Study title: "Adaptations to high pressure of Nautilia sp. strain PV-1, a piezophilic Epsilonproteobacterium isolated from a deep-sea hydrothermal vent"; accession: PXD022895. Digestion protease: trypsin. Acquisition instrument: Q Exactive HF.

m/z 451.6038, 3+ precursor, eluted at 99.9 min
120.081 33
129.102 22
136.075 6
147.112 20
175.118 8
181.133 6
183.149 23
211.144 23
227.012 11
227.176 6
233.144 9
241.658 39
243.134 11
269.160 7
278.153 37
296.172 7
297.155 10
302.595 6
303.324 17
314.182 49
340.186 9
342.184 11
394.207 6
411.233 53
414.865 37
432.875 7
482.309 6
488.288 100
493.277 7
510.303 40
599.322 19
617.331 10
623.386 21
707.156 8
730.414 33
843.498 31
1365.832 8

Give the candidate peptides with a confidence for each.
KANPVILEPIMK
Confidence: almost certain

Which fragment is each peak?
129.102 = y_1-H2O | 147.112 = y_1 | 183.149 = internal PI-CO | 211.144 = internal PI | 227.176 = internal IL | 243.134 = internal LE | 278.153 = y_2 | 296.172 = b_3-H2O | 297.155 = b_3-NH3 | 314.182 = b_3 | 340.186 = internal LEP | 342.184 = internal PIM | 394.207 = b_4-NH3 | 411.233 = b_4 | 482.309 = a_5 | 488.288 = y_4 | 493.277 = b_5-NH3 | 510.303 = b_5 | 599.322 = y_5-H2O | 617.331 = y_5 | 623.386 = b_6 | 730.414 = y_6 | 843.498 = y_7

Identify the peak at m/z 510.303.
mz=510.303; ion=b_5; description=the first 5 residues (KANPV), charge 1+

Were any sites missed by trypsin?
The sequence shows 1: after K1.

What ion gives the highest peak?
The peak at m/z 488.288 comes from y_4, that is, the last 4 residues (PIMK), charge 1+.

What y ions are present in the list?
y1, y2, y4, y5, y6 and y7.